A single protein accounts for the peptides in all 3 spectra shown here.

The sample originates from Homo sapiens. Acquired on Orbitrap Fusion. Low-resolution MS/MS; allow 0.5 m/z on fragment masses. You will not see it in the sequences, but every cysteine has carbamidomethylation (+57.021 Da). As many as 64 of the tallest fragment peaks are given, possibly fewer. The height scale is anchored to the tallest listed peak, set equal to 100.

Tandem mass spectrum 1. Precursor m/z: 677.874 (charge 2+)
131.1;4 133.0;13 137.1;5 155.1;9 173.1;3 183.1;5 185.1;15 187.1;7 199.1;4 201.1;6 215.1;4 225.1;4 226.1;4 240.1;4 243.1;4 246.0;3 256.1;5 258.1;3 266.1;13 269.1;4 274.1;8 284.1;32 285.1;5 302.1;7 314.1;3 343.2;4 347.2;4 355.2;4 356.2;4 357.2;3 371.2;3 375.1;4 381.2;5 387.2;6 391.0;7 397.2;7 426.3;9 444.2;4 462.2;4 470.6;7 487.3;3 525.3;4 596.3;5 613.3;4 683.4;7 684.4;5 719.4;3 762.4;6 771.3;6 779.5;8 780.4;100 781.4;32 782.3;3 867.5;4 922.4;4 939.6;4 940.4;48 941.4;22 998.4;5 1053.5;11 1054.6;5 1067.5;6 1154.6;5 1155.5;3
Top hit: LSTLCPSAVLQR[Label:13C(6)15N(4)]
Assignment confidence: 99%
Ions assigned:
- 185.1: y1
- 426.3: y3
- 525.3: y4
- 596.3: y5
- 683.4: y6
- 780.4: y7
- 940.4: y8
- 1053.5: y9
- 1154.6: y10
- 201.1: b2
- 302.1: b3
- 762.4: y7-H2O
- 922.4: y8-H2O
- 183.1: b2-H2O
- 284.1: b3-H2O
- 397.2: b4-H2O
- 173.1: a2
- 274.1: a3
- 387.2: a4
- 781.4: y7 isotope
- 941.4: y8 isotope
- 1054.6: y9 isotope
- 1155.5: y10 isotope

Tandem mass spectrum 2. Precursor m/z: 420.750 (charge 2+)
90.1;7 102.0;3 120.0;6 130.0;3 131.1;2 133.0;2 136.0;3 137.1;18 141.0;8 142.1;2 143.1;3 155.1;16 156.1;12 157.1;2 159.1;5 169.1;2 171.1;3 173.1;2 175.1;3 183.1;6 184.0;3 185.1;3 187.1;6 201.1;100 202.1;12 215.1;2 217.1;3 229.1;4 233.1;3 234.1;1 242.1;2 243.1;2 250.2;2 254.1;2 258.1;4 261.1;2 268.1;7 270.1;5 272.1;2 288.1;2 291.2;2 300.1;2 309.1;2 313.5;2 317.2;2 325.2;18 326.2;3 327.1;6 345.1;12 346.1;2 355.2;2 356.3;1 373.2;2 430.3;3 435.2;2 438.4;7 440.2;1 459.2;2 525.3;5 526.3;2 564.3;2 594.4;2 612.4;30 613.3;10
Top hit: DISSIGLK[Label:13C(6)15N(2)]
Assignment confidence: 99%
Ions assigned:
- 155.1: y1
- 268.1: y2
- 325.2: y3
- 438.4: y4
- 525.3: y5
- 612.4: y6
- 229.1: b2
- 137.1: y1-H2O
- 594.4: y6-H2O
- 201.1: a2
- 526.3: y5 isotope
- 613.3: y6 isotope

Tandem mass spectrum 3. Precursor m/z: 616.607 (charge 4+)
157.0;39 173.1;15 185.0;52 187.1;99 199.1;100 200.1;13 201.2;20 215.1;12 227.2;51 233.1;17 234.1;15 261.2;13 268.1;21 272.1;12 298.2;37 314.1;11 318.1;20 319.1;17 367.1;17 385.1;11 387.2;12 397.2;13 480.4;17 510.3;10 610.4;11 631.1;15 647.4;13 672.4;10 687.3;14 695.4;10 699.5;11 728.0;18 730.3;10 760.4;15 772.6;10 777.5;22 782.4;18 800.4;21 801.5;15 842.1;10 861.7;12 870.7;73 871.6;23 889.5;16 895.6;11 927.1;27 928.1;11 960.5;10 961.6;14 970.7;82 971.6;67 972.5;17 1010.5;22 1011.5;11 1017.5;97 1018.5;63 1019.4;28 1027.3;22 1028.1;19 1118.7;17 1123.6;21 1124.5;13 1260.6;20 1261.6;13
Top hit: LLALLSLGEVGHHIDLSGQLELK[Label:13C(6)15N(2)]
Assignment confidence: 99%
Ions assigned:
- 268.1: y2
- 397.2: y3
- 510.3: y4
- 695.4: y6
- 782.4: y7
- 895.6: y8
- 1010.5: y9
- 1123.6: y10
- 1260.6: y11
- 631.1: y11 2+
- 699.5: y12 2+
- 728.0: y13 2+
- 777.5: y14 2+
- 842.1: y15 2+
- 870.7: y16 2+
- 927.1: y17 2+
- 970.7: y18 2+
- 1027.3: y19 2+
- 227.2: b2
- 298.2: b3
- 961.6: y18-H2O 2+
- 199.1: a2
- 1011.5: y9 isotope
- 1124.5: y10 isotope
- 1261.6: y11 isotope

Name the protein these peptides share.
Cullin-associated NEDD8-dissociated protein 1 (CAND1, Q86VP6).

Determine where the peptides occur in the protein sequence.
DISSIGLK (104-111), LLALLSLGEVGHHIDLSGQLELK (836-858), LSTLCPSAVLQR (1130-1141).

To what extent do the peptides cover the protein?
They account for 43 of the protein's 1230 residues (3%).